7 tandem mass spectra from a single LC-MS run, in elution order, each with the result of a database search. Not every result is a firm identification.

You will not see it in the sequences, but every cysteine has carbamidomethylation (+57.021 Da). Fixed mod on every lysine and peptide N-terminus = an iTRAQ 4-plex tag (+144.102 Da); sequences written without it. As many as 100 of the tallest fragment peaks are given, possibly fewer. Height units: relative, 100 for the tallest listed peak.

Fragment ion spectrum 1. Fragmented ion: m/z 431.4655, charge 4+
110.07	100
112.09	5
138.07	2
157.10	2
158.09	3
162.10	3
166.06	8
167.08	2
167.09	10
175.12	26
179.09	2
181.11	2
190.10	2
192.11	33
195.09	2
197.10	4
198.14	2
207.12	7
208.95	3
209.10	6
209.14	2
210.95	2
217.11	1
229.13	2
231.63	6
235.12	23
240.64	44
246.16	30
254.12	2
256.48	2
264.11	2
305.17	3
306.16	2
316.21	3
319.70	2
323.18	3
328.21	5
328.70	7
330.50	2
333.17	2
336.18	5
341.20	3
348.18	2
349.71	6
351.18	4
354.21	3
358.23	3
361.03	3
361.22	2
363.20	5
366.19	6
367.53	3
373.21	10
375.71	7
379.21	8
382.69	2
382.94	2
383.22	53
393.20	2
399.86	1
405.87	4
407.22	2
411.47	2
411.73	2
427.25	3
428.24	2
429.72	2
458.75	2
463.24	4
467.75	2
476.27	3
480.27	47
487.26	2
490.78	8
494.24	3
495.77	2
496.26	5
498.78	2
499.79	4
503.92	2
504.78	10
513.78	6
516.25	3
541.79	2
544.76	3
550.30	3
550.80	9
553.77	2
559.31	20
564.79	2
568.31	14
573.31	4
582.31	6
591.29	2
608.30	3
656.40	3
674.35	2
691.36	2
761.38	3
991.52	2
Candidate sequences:
#1 GRSPRS(ph)PSGHPHAR [fairly confident]
#2 GRS(ph)PRSPSGHPHAR [doubtful]
The doubt is over which residue is modified.
Fragment ions under the best match:
immonium H	110.07
immonium R-17	112.09
y(1)-17	158.09
int. GH-28	167.09
y(1)	175.12
int. HA-28	181.11
y(3)^2	192.11
int. GH	195.09
int. HP-28	207.12
int. HA	209.10
y(2)-17	229.13
int. HP	235.12
y(4)^2	240.64
y(2)	246.16
int. PHA	306.16
b(5)^2	349.71
b(2)	358.23
y(3)-17	366.19
y(3)	383.22
b(3)-18	427.25
b(3)-17	428.24
y(8)^2	429.72
y(4)-17	463.24
b(8)-98^2	476.27
y(4)	480.27
b(9)-98^2	504.78
b(8)-18^2	516.25
b(9)-18^2	544.76
b(9)^2	553.77
b(10)-98^2	573.31
y(6)	674.35
y(7)	761.38

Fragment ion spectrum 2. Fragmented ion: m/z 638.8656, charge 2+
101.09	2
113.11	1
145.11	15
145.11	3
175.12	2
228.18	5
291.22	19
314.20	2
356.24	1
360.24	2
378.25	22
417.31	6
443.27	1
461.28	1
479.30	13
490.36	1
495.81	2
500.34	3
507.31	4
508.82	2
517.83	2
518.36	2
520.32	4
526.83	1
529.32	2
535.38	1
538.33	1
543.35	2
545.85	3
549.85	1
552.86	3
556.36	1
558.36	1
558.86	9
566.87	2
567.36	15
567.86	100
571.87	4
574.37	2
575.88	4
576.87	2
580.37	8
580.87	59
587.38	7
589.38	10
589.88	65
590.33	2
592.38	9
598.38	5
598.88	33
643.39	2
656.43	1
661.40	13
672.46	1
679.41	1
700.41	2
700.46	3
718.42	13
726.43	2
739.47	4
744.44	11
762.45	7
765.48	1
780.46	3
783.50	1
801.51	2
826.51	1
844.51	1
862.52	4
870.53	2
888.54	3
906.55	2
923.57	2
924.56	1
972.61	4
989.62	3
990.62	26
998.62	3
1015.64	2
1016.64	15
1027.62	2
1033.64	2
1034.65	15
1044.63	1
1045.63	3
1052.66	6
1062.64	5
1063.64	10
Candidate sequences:
#1 KTS(ph)LTSK [fairly confident]
#2 KT(ph)SLTSK [doubtful]
The doubt is over which residue is modified.
Fragment ions under the best match:
cleaved tag	145.11
y(1)	291.22
y(2)-18	360.24
y(2)	378.25
b(1)	417.31
y(3)-18	461.28
y(3)	479.30
a(2)	490.36
b(2)-18	500.34
b(2)	518.36
y(4)-18	574.37
b(3)-98	587.38
prec-98^2	589.88
y(4)	592.38
y(5)-98	661.40
b(4)-98	700.46
y(6)-98	762.45
b(5)-98	801.51
b(6)-98	888.54

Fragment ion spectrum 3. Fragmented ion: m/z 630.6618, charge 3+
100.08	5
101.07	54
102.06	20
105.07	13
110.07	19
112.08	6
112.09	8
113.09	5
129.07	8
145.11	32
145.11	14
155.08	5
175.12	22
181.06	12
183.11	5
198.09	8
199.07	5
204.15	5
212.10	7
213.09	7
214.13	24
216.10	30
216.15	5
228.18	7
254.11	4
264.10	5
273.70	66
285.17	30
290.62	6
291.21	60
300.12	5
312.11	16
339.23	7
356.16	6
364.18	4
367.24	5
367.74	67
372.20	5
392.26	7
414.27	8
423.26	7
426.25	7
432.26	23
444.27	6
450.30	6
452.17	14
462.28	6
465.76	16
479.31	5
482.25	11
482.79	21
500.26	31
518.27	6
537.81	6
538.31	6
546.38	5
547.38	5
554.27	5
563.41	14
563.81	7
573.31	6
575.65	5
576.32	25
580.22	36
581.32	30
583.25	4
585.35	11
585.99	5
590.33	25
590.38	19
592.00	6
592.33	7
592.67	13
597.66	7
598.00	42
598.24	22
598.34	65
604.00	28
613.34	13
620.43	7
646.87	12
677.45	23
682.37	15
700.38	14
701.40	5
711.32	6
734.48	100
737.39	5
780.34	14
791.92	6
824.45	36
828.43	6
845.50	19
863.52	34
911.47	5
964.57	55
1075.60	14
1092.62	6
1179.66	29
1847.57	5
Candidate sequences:
#1 S(ph)ASQLSQTEGGGKK [confident]
Fragment ions:
immonium Q	101.07
immonium E	102.06
cleaved tag	145.11
int. SQ-18	198.09
int. SQ	216.10
y(2)-17^2	273.70
b(2)-98	285.17
y(1)	291.21
b(1)	312.11
y(4)^2	339.23
y(5)^2	367.74
b(3)-98	372.20
y(6)-18^2	423.26
y(6)^2	432.26
int. GGGK	444.27
b(3)-18	452.17
y(7)^2	482.79
b(4)-98	500.26
y(8)-18^2	537.81
y(8)-17^2	538.31
y(2)-17	546.38
y(2)	563.41
b(4)-18	580.22
y(9)-18^2	581.32
y(9)^2	590.33
prec-98^3	598.00
b(4)	598.24
prec-98^3+i	598.34
b(5)-98	613.34
y(3)	620.43
y(10)^2	646.87
y(4)	677.45
b(6)-98	700.38
b(5)	711.32
y(5)	734.48
b(6)-18	780.34
b(7)-98	828.43
y(6)-18	845.50
y(6)	863.52
y(7)	964.57
y(8)-17	1075.60
y(8)	1092.62
y(9)	1179.66

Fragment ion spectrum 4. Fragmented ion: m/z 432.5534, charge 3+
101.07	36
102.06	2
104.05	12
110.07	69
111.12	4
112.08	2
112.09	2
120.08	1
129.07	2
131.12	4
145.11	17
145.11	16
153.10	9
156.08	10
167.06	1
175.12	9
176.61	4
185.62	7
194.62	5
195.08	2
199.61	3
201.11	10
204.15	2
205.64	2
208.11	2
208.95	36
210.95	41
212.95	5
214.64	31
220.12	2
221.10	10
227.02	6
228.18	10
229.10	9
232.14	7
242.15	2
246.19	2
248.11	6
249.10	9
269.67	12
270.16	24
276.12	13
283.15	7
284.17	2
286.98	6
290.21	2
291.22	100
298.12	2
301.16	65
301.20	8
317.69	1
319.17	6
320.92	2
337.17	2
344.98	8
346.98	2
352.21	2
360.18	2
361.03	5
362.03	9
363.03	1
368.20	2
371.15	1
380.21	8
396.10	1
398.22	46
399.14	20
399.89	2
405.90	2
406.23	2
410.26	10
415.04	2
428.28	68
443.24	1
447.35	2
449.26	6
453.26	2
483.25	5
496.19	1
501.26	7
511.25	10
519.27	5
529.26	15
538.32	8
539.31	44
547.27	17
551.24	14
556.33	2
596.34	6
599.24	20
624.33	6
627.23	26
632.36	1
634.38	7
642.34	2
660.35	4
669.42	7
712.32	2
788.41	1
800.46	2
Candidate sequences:
#1 SS(ph)PMLQHK [confident]
Fragment ions:
immonium Q	101.07
immonium M	104.05
immonium H	110.07
cleaved tag	145.11
int. PM-28	201.11
a(1)	204.15
y(2)^2	214.64
int. PM	229.10
b(1)	232.14
int. LQ	242.15
y(3)-17^2	270.16
y(1)	291.22
b(2)-98	301.16
a(2)	371.15
int. S(ph)PM	396.10
b(3)-98	398.22
b(2)	399.14
prec-98^3	399.89
y(2)-18	410.26
y(2)	428.28
y(6)^2	449.26
b(3)	496.19
b(4)-98	529.26
y(3)-18	538.32
y(3)-17	539.31
y(3)	556.33
a(4)	599.24
b(4)	627.23
b(5)-98	642.34
y(4)	669.42
y(5)	800.46

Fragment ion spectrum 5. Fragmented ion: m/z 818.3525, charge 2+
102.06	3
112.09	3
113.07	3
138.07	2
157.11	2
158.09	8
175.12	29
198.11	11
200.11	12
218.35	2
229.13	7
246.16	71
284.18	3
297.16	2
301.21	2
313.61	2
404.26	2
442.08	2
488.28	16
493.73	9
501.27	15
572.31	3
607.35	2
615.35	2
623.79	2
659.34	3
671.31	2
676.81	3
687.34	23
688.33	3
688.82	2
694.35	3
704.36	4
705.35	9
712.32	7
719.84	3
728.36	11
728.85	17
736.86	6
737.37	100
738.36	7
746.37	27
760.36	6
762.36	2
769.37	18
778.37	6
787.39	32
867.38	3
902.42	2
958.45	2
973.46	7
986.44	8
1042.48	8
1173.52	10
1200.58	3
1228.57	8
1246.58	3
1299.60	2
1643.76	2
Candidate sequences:
#1 RMS(ph)ADM(ox)SEIEAR [fairly confident]
#2 RMSADM(ox)S(ph)EIEAR [doubtful]
The doubt is over which residue is modified.
Fragment ions under the best match:
immonium E	102.06
immonium R-17	112.09
y(1)-18	157.11
y(1)-17	158.09
y(1)	175.12
y(2)-17	229.13
y(2)	246.16
b(1)	301.21
a(2)	404.26
y(4)	488.28
b(3)-98	501.27
b(4)-98	572.31
b(5)-98	687.34
y(6)	704.36
prec-98^2	769.37
y(7)-64	787.39
y(8)-64	902.42
y(9)-64	973.46

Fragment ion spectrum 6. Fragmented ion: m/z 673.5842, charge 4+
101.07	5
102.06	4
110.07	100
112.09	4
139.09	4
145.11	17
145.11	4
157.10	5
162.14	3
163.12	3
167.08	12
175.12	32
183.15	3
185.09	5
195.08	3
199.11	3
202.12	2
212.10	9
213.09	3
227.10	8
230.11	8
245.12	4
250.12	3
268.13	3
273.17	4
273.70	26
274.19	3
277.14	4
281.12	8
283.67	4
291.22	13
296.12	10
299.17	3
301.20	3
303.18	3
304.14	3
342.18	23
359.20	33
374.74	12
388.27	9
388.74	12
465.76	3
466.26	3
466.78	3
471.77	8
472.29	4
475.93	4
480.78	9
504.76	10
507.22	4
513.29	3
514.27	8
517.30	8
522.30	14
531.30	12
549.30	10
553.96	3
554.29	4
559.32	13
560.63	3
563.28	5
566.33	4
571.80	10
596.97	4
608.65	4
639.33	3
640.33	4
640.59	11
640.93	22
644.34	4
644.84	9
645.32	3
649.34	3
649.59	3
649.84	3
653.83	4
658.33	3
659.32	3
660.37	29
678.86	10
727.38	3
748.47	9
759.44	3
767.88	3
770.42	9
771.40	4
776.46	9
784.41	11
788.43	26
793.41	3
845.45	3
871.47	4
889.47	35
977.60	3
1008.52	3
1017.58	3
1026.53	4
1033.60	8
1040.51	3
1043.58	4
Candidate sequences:
#1 QHRPLPSTPES(ph)PNHTQTSIPSR [leaning]
#2 QHRPLPST(ph)PESPNHTQTSIPSR [doubtful]
#3 QHRPLPS(ph)TPESPNHTQTSIPSR [doubtful]
The doubt is over which residue is modified.
Fragment ions under the best match:
immonium Q	101.07
immonium E	102.06
immonium H	110.07
immonium R-17	112.09
cleaved tag	145.11
int. PS-28	157.10
int. PS-18	167.08
y(1)	175.12
int. PS	185.09
int. TP	199.11
int. TQ-28	202.12
int. PN	212.10
int. PE	227.10
int. TQ	230.11
y(2)-17	245.12
b(1)	273.17
b(3)^2	283.67
y(3)-17	342.18
y(3)	359.20
b(5)^2	388.74
b(7)-18^2	471.77
y(4)	472.29
b(7)^2	480.78
y(9)-18^2	504.76
b(8)-18^2	522.30
b(8)^2	531.30
b(3)-17	549.30
y(5)	559.32
b(3)	566.33
y(12)-98^2	653.83
y(6)	660.37
b(11)-98^2	678.86
a(5)	748.47
b(5)-17	759.44
y(7)-18	770.42
y(7)-17	771.40
b(5)	776.46
b(13)-98^2	784.41
y(7)	788.43
y(8)-18	871.47
y(8)	889.47
y(9)-18	1008.52
y(9)	1026.53
b(8)-18	1043.58

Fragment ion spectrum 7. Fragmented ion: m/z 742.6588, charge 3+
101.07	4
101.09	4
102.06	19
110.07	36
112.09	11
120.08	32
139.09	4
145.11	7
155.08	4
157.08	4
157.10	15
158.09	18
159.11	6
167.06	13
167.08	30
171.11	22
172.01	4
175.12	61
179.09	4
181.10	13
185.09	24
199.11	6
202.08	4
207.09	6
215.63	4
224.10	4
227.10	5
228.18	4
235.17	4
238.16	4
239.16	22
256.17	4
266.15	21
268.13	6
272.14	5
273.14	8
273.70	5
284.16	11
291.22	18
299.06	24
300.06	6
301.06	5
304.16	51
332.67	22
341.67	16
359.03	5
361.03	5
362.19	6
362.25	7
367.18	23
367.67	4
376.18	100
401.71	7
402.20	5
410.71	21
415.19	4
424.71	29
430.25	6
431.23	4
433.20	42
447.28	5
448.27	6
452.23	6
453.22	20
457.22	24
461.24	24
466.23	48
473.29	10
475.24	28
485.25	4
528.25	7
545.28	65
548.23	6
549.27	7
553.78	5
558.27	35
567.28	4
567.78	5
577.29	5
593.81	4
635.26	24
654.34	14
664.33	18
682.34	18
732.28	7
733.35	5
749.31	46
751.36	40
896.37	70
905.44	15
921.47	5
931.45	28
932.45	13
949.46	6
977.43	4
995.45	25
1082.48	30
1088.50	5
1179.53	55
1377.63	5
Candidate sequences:
#1 ERDHS(ph)PTPSVFNSDEER [confident]
Fragment ions:
immonium E	102.06
immonium H	110.07
immonium R-17	112.09
immonium F	120.08
cleaved tag	145.11
int. PS-28	157.10
y(1)-17	158.09
int. PS-18	167.08
int. PT-28	171.11
y(1)	175.12
int. PT-18	181.10
int. PS	185.09
int. PT	199.11
int. NS	202.08
b(2)^2	215.63
int. PSV-18	266.15
int. RD	272.14
b(3)^2	273.14
int. PSV	284.16
y(2)	304.16
b(4)-18^2	332.67
b(4)^2	341.67
b(5)-98^2	376.18
y(3)-18	415.19
b(6)-98^2	424.71
b(2)	430.25
int. PSVF	431.23
y(3)	433.20
b(7)-98^2	475.24
b(3)-17	528.25
b(3)	545.28
y(4)	548.23
b(9)-98^2	567.28
b(9)-98^2+i	567.78
y(5)	635.26
a(4)	654.34
b(4)-18	664.33
b(4)	682.34
y(6)-17	732.28
y(6)	749.31
b(5)-98	751.36
y(7)	896.37
b(7)-98	949.46
y(8)-18	977.43
y(8)	995.45
y(9)	1082.48
y(10)	1179.53
y(12)	1377.63

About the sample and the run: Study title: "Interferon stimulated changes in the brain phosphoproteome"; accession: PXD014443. The sample was taken from Mus musculus. Recorded for this sample: material: primary astrocytes; extract: singly phosphorylated peptides; fraction: 2. Proteins were digested with trypsin. The data come from Q Exactive.